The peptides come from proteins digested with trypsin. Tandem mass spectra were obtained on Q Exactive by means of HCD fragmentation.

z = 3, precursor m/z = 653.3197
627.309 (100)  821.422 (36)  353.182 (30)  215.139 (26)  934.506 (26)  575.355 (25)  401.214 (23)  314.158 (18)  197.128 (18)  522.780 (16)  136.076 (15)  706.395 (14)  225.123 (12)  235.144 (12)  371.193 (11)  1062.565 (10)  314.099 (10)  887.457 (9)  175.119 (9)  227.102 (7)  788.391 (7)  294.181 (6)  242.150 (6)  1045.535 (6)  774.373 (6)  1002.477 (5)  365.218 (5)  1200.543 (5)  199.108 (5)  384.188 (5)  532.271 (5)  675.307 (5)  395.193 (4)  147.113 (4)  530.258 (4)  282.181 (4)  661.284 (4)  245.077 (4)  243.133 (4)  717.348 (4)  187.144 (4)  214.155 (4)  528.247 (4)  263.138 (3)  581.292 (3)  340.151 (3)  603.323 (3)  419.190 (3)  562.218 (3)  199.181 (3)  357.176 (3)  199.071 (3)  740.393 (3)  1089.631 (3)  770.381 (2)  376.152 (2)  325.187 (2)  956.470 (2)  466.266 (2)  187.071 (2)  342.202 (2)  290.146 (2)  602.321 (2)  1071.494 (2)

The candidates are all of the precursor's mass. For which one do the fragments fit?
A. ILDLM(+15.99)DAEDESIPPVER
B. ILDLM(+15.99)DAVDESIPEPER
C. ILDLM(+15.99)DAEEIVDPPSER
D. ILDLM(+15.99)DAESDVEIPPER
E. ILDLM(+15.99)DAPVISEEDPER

Answer: B

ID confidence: confident
Fragment assignments:
y1	175.119
a2	199.181
y5²⁺	314.158
b3	342.202
int DLM(+15.99)	376.152
y3-NH3	384.188
y3	401.214
y4	530.258
b5	602.321
y5	627.309
b6	717.348
y6	740.393
b7-H2O	770.381
b7	788.391
b8	887.457
y8	956.470
b9	1002.477
y9	1071.494
b11-H2O	1200.543